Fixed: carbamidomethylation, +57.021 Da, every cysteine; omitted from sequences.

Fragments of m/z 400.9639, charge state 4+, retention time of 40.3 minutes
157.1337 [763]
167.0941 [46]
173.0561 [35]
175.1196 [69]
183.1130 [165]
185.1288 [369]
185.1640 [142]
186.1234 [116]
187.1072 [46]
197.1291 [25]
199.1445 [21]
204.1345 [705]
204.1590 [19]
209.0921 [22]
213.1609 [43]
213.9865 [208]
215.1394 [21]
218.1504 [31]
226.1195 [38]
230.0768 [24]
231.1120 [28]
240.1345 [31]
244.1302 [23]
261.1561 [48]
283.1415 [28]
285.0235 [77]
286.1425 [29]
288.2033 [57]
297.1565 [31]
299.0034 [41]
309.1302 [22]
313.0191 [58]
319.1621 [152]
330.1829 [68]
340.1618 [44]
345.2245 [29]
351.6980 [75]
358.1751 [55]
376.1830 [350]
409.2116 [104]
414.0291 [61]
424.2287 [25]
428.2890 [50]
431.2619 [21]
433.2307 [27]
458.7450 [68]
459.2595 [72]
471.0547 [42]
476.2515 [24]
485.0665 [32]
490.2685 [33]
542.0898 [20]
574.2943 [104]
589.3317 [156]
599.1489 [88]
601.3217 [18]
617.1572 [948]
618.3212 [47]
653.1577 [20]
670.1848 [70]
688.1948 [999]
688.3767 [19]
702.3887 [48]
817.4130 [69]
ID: VDGKDGLVDKDNGIR (prob. 90%)
PTMs: none; Molecular formula: C66H113N21O25; Calculated mass: 1599.8216 Da; Cleavages seen: 7 of 14; Taxon: Bombyx mori
Peak assignments: y7^2+ at 409.2116, y5 at 574.2943, y6^2+ at 351.6980, y1 at 175.1196, y7 at 817.4130, y8^2+ at 458.7450, y2 at 288.2033, y6 at 702.3887, a2 at 187.1072, y3 at 345.2245, a3 at 244.1302

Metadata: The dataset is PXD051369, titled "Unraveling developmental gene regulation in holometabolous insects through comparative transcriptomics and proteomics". The biological material was derived from Bombyx mori. Sample details: material: whole animal; time: egg, freshly laid (white); stage: egg. Proteolysis was carried out with trypsin. The fragmentation method was HCD, and the measurements were made on Orbitrap Exploris 480.